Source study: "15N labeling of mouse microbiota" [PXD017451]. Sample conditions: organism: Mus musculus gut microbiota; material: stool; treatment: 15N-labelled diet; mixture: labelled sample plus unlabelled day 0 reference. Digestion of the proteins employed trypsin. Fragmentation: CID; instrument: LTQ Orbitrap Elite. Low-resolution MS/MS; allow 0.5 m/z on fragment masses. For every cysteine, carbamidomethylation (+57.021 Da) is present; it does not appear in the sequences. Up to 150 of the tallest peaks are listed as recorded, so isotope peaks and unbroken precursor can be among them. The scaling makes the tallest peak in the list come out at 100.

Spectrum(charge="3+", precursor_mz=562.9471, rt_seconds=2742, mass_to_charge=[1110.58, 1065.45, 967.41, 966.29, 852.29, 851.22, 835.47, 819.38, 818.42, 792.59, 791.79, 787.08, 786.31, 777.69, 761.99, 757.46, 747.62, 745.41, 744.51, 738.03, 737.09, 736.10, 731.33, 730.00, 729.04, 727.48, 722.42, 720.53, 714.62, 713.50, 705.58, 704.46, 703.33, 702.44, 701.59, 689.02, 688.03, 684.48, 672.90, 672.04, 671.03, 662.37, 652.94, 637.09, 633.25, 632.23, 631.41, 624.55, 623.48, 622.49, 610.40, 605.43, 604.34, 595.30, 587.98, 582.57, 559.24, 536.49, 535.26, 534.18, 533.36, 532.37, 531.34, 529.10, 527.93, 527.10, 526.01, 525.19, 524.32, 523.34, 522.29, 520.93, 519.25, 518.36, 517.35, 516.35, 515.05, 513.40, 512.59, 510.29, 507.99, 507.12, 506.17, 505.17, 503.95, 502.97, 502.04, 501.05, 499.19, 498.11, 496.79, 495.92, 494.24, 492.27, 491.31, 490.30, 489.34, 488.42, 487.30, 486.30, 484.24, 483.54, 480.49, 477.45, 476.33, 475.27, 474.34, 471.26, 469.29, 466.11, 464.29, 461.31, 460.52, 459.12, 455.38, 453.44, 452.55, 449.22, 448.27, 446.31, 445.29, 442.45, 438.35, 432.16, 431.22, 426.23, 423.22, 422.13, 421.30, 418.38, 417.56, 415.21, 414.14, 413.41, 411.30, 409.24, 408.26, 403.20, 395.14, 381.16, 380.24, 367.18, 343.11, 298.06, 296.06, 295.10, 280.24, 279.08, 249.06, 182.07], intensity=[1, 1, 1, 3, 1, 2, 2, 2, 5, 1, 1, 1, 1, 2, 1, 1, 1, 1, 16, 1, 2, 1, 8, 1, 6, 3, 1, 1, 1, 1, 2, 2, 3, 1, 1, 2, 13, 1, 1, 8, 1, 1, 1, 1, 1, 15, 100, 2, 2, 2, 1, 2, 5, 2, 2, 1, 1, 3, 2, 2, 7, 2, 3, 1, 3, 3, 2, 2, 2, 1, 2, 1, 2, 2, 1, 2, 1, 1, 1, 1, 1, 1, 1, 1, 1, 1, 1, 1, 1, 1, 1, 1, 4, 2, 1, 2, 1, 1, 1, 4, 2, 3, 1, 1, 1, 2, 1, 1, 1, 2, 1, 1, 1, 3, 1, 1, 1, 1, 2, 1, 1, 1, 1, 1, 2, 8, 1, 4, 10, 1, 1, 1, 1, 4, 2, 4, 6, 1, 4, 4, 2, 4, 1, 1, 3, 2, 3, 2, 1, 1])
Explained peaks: y(4)^2 = 280.24, y(6) = 851.22, y(7) = 966.29, y(8)^2 = 533.36, y(10)^2 = 631.41, y(10)^3 = 421.30, y(11)^2 = 688.03, y(12)^2 = 744.51, b(4) = 426.23, b(3)-18 = 295.10, b(3)-17 = 296.06, b(4)-18 = 408.26, b(6)-18 = 604.34, b(8)-18 = 818.42, b(6)-18 isotope = 605.43, b(8)-18 isotope = 819.38, y(6) isotope = 852.29, y(7) isotope = 967.41
Leading candidate: QALLPVVDYEHCSR 99%
PTMs: only the fixed ones
Elemental formula: C73H115N21O23S
Matched intensity: 44%
Order not fixed by the main ion series: Q1-A2, P5-V6, Y9-E10, H11-R14